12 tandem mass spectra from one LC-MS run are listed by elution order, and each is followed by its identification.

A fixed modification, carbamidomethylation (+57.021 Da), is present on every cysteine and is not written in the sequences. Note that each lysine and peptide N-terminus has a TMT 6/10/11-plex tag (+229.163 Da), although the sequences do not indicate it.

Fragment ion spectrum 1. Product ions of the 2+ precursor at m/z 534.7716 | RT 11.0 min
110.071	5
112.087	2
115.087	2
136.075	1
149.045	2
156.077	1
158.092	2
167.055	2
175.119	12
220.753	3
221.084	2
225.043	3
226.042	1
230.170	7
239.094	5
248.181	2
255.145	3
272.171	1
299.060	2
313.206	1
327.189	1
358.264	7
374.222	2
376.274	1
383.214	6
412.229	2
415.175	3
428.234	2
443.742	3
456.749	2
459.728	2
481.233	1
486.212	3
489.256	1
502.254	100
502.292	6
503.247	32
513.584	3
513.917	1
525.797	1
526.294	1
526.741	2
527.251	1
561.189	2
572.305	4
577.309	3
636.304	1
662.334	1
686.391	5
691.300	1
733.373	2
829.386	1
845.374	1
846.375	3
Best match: M(+15.99)DAYAPR
P(correct): 0.90
Fragment matches: 112.087 [imm(R-NH3)]; 136.075 [imm(Y)]; 158.092 [y1-NH3]; 175.119 [y1]; 230.170 [cleaved tag]; 255.145 [y2-NH3]; 272.171 [y2]; 428.234 [b2-CH4SO]; 577.309 [y5]; 662.334 [b4-CH4SO]; 733.373 [b5-CH4SO]

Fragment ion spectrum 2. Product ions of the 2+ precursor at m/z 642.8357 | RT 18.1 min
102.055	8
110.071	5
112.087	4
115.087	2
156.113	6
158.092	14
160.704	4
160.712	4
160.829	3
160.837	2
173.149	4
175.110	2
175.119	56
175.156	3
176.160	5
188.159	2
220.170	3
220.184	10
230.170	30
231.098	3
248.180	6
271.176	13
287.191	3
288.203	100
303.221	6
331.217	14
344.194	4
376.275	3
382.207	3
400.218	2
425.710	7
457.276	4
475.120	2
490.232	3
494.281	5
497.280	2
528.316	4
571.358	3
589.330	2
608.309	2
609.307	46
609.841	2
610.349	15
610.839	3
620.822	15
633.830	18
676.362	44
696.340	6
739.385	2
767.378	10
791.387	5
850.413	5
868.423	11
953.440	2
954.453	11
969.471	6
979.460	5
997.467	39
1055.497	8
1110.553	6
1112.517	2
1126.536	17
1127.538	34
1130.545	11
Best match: TYDSATELR
P(correct): 0.99
Fragment matches: 102.055 [imm(E)]; 112.087 [imm(R-NH3)]; 158.092 [y1-NH3]; 175.119 [y1]; 230.170 [cleaved tag]; 231.098 [int. TE]; 271.176 [y2-NH3]; 288.203 [y2]; 303.221 [a1]; 331.217 [b1]; 400.218 [y3-NH3]; 494.281 [b2]; 589.330 [y5]; 609.307 [b3]; 633.830 [precursor-H2O^2+]; 676.362 [y6]; 696.340 [b4]; 739.385 [a5]; 767.378 [b5]; 791.387 [y7]; 850.413 [b6-H2O]; 868.423 [b6]; 954.453 [y8]; 969.471 [a7]; 979.460 [b7-H2O]; 997.467 [b7]; 1110.553 [b8]

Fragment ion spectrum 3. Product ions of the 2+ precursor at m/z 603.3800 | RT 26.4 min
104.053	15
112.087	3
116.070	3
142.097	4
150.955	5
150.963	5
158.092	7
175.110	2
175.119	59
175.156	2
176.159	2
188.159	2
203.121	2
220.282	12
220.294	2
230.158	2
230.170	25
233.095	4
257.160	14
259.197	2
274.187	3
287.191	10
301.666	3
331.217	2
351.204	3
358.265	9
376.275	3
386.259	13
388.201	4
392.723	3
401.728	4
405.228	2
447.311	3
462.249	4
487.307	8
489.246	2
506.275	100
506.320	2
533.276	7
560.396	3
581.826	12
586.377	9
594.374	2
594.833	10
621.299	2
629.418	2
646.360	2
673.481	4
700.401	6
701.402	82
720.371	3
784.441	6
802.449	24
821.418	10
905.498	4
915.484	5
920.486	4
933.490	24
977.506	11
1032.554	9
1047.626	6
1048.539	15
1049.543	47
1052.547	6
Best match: TSDIIAK
P(correct): 0.90
Fragment matches: 230.170 [cleaved tag]; 331.217 [b1]; 358.265 [y1-H2O]; 376.275 [y1]; 447.311 [y2]; 533.276 [b3]; 560.396 [y3]; 594.374 [precursor-H2O^2+]; 646.360 [b4]; 673.481 [y4]
Probably mixed in: GVTVDTMVR, charge 2, m/z 603.84; its peaks: 175.119 [y1]; 274.187 [y2]; 386.259 [b2]; 405.228 [y3]; 487.307 [b3]; 506.275 [y4]; 586.377 [b4]; 621.299 [y5]; 701.402 [b5]; 720.371 [y6]; 802.449 [b6]; 821.418 [y7]; 920.486 [y8]; 933.490 [b7]; 1032.554 [b8]

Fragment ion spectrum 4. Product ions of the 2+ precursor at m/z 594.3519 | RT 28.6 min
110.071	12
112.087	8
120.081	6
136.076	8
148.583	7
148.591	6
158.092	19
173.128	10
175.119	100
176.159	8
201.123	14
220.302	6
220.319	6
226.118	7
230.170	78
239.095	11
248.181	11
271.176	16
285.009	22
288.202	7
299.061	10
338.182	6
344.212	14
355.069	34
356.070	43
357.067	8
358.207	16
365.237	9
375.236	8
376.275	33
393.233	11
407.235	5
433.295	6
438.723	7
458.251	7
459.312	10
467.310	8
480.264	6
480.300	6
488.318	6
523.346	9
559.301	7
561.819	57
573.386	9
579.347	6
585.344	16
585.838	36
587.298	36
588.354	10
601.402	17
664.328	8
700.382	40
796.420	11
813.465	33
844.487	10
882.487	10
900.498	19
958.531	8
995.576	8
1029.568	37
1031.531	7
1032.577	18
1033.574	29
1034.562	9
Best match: NNEIISLR
P(correct): 0.99
Fragment matches: 112.087 [imm(R-NH3)]; 158.092 [y1-NH3]; 175.119 [y1]; 230.170 [cleaved tag]; 271.176 [y2-NH3]; 288.202 [y2]; 344.212 [b1]; 358.207 [y3-NH3]; 375.236 [y3]; 458.251 [b2]; 488.318 [y4]; 559.301 [a3]; 585.344 [precursor-H2O^2+]; 585.838 [precursor-NH3^2+]; 587.298 [b3]; 601.402 [y5]; 700.382 [b4]; 813.465 [b5]; 844.487 [y7]; 882.487 [b6-H2O]; 900.498 [b6]; 995.576 [b7-H2O]

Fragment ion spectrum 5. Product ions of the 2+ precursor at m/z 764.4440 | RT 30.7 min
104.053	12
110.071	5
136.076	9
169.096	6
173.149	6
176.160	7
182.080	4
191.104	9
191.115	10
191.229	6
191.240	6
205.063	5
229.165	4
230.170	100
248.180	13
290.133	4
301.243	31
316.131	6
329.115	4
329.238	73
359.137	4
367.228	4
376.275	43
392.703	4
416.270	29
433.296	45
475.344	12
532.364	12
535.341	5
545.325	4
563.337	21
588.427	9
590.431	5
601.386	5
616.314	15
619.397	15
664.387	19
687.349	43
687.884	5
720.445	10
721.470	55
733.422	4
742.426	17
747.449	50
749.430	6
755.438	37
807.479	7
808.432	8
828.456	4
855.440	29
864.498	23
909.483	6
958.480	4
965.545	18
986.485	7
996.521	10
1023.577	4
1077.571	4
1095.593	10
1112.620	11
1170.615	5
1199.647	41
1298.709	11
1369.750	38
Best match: VSFTGSTSVGK
P(correct): 0.99
Fragment matches: 230.170 [cleaved tag]; 301.243 [a1]; 329.238 [b1]; 376.275 [y1]; 416.270 [b2]; 433.296 [y2]; 532.364 [y3]; 535.341 [a3]; 545.325 [b3-H2O]; 563.337 [b3]; 601.386 [y4-H2O]; 619.397 [y4]; 664.387 [b4]; 720.445 [y5]; 755.438 [precursor-H2O^2+]; 807.479 [y6]; 808.432 [b6]; 864.498 [y7]; 909.483 [b7]; 965.545 [y8]; 996.521 [b8]; 1077.571 [b9-H2O]; 1095.593 [b9]; 1112.620 [y9]; 1199.647 [y10]

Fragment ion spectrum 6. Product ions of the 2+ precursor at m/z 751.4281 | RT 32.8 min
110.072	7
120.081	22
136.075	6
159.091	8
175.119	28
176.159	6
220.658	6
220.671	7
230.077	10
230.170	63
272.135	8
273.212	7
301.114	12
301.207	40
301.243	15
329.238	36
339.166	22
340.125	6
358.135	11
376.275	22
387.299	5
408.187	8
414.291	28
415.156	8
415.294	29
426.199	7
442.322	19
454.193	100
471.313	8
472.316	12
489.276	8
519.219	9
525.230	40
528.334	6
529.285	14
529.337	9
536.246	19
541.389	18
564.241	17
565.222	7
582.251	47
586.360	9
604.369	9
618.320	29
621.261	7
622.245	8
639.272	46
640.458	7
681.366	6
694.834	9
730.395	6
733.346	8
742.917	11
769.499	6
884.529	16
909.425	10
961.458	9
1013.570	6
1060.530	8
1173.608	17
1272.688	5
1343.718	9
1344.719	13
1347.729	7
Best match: VLVVEDETVNR
P(correct): 0.99
Fragment matches: 175.119 [y1]; 230.170 [cleaved tag]; 272.135 [y2-NH3]; 301.243 [a1]; 329.238 [b1]; 442.322 [b2]; 489.276 [y4]; 541.389 [b3]; 618.320 [y5]; 640.458 [b4]; 733.346 [y6]; 742.917 [precursor-NH3^2+]; 769.499 [b5]; 884.529 [b6]; 961.458 [y8]; 1013.570 [b7]; 1060.530 [y9]; 1173.608 [y10]

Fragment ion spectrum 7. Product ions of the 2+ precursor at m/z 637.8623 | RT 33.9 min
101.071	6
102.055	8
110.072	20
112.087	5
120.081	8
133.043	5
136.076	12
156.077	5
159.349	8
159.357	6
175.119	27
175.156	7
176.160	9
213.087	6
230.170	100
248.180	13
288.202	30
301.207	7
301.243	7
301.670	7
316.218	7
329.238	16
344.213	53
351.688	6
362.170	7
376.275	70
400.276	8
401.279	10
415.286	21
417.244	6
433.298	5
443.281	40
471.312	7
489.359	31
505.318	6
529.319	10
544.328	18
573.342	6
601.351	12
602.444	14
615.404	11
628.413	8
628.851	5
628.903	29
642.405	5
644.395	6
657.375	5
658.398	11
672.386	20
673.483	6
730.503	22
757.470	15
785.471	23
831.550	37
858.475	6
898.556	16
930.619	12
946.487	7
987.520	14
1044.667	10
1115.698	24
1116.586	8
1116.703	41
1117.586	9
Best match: VAELSEELR
P(correct): 0.90
Fragment matches: 102.055 [imm(E)]; 112.087 [imm(R-NH3)]; 175.119 [y1]; 230.170 [cleaved tag]; 288.202 [y2]; 301.243 [a1]; 329.238 [b1]; 400.276 [b2]; 417.244 [y3]; 529.319 [b3]; 628.851 [precursor-H2O^2+]; 642.405 [b4]; 858.475 [b6]; 946.487 [y8]; 987.520 [b7]
Probably mixed in: NVTGAILK, charge 2, m/z 637.42; its peaks: 376.275 [y1]; 443.281 [b2]; 489.359 [y2]; 544.328 [b3]; 601.351 [b4]; 602.444 [y3]; 672.386 [b5]; 673.483 [y4]; 730.503 [y5]; 785.471 [b6]; 831.550 [y6]; 898.556 [b7]; 930.619 [y7]

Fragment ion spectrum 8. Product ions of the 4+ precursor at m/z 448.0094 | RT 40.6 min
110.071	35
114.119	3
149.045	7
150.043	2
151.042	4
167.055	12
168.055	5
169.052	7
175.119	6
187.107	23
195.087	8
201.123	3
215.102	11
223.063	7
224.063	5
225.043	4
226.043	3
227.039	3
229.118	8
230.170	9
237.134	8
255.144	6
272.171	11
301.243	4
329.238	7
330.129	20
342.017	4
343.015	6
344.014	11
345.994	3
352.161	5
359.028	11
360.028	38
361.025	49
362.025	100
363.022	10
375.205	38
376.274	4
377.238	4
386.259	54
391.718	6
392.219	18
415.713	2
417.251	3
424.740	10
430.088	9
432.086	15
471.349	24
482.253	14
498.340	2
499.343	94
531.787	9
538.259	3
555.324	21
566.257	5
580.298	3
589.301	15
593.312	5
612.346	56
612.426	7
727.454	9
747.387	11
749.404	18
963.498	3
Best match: VGLLDVDVHGPSVPR
P(correct): 0.99
Fragment matches: 110.071 [imm(H)]; 175.119 [y1]; 187.107 [int. SV]; 195.087 [int. HG]; 201.123 [int. LD-CO]; 215.102 [int. DV]; 229.118 [int. LD]; 230.170 [cleaved tag]; 237.134 [int. VH]; 255.144 [y2-NH3]; 272.171 [y2]; 301.243 [a1]; 329.238 [b1]; 330.129 [int. DVD]; 352.161 [int. DVH]; 375.205 [y7^2+]; 386.259 [b2]; 424.740 [y8^2+]; 471.349 [a3]; 482.253 [y9^2+]; 499.343 [b3]; 531.787 [y10^2+]; 555.324 [y5]; 580.298 [y11-H2O^2+]; 589.301 [y11^2+]; 612.346 [y6]; 612.426 [b4]; 727.454 [b5]; 749.404 [y7]; 963.498 [y9]

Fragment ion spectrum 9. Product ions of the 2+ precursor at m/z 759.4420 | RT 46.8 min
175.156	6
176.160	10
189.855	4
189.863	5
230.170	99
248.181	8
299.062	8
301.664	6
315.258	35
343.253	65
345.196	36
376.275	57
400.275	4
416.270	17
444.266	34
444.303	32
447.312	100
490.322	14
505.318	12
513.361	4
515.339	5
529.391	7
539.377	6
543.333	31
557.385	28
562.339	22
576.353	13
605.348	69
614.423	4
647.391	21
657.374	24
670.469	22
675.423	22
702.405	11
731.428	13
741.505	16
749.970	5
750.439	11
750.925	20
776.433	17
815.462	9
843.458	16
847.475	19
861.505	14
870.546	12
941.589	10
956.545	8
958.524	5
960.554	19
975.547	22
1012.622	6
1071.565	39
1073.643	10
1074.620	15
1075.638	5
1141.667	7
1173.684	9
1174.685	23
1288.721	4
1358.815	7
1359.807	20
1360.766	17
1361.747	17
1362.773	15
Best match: DVVNWLDAK
P(correct): 0.99
Fragment matches: 230.170 [cleaved tag]; 345.196 [b1]; 376.275 [y1]; 416.270 [a2]; 444.266 [b2]; 447.312 [y2]; 515.339 [a3]; 543.333 [b3]; 562.339 [y3]; 657.374 [b4]; 675.423 [y4]; 750.439 [precursor-H2O^2+]; 750.925 [precursor-NH3^2+]; 815.462 [a5]; 843.458 [b5]; 861.505 [y5]; 956.545 [b6]; 958.524 [y6-NH3]; 975.547 [y6]; 1071.565 [b7]; 1074.620 [y7]; 1173.684 [y8]
Probably mixed in: ITILAEAAEK, charge 2, m/z 758.97; its peaks: 444.303 [b2]; 505.318 [y2]; 557.385 [b3]; 576.353 [y3]; 647.391 [y4]; 670.469 [b4]; 741.505 [b5]; 776.433 [y5]; 847.475 [y6]; 870.546 [b6]; 941.589 [b7]; 960.554 [y7]; 1012.622 [b8]; 1073.643 [y8]; 1141.667 [b9]; 1174.685 [y9]

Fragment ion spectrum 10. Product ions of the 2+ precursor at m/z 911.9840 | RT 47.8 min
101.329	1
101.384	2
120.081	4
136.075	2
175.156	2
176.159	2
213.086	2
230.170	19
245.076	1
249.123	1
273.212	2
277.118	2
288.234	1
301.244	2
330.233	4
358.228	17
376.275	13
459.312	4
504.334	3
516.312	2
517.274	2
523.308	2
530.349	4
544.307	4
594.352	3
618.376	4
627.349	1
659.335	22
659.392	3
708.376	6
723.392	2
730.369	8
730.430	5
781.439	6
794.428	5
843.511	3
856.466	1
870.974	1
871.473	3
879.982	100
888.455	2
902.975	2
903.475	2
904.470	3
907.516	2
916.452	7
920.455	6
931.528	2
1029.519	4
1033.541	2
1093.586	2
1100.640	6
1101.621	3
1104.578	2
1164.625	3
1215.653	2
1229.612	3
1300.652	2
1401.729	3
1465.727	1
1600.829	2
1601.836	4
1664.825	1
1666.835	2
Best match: QWDAWIAEAM(+15.99)K
P(correct): 0.99
Fragment matches: 230.170 [cleaved tag]; 330.233 [a1]; 358.228 [b1]; 376.275 [y1]; 459.312 [y2-CH4SO]; 516.312 [a2]; 523.308 [y2]; 530.349 [y3-CH4SO]; 544.307 [b2]; 594.352 [y3]; 659.335 [b3]; 659.392 [y4-CH4SO]; 723.392 [y4]; 730.369 [b4]; 730.430 [y5-CH4SO]; 794.428 [y5]; 843.511 [y6-CH4SO]; 879.982 [precursor-CH4SO^2+]; 888.455 [a5]; 902.975 [precursor-H2O^2+]; 903.475 [precursor-NH3^2+]; 907.516 [y6]; 916.452 [b5]; 1029.519 [b6]; 1093.586 [y7]; 1164.625 [y8]; 1215.653 [y9-CH4SO]; 1229.612 [b8]; 1300.652 [b9]; 1401.729 [y10-CH4SO]; 1465.727 [y10]

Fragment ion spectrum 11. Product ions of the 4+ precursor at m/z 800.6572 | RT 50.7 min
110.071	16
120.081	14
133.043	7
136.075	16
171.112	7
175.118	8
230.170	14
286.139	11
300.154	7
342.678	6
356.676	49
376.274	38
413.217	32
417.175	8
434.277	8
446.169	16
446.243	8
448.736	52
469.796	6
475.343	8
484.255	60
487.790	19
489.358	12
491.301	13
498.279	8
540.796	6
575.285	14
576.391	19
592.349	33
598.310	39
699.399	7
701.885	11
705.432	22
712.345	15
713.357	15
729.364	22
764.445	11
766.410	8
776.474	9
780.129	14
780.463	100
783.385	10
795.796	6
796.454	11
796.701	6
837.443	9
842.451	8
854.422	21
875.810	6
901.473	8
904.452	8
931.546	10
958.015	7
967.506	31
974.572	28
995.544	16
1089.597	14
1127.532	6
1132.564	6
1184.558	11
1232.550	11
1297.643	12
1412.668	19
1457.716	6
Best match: TDEHLAALDFTAIDPDSYPHLLNM(+15.99)VR
P(correct): 0.90
Fragment matches: 110.071 [imm(H)]; 120.081 [imm(F)]; 136.075 [imm(Y)]; 175.118 [y1]; 230.170 [cleaved tag]; 300.154 [int. ALD]; 356.676 [b4^2+]; 413.217 [b5^2+]; 446.243 [b2]; 448.736 [b6^2+]; 484.255 [b7^2+]; 498.279 [y8^2+]; 540.796 [b8^2+]; 575.285 [b3]; 598.310 [b9^2+]; 712.345 [b4]; 713.357 [b11-H2O^2+]; 729.364 [y12^2+]; 931.546 [y8-CH4SO]; 967.506 [b7]; 995.544 [y8]; 1457.716 [y12]

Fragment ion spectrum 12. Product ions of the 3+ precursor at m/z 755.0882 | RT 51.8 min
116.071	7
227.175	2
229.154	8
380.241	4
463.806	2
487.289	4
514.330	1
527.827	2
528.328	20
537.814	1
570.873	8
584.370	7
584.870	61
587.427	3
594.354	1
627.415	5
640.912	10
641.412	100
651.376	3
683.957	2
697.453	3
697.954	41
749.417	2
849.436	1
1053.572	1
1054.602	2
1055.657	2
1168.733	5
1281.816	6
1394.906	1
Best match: KGDVDTLNIFNNWIR
P(correct): 0.90
Fragment matches: 380.241 [b3^2+]; 487.289 [b5^2+]; 537.814 [b6^2+]; 587.427 [b1]; 594.354 [b7^2+]; 651.376 [b8^2+]; 749.417 [precursor-NH3^3+]; 849.436 [y6]

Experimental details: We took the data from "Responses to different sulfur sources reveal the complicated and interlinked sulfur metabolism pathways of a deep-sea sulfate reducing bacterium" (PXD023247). Organism: Oceanidesulfovibrio marinus. Experimental condition: run type: fraction series; strain: CS1; material: cells. Proteins were proteolysed with trypsin. Spectra were recorded on Q Exactive Plus using HCD fragmentation.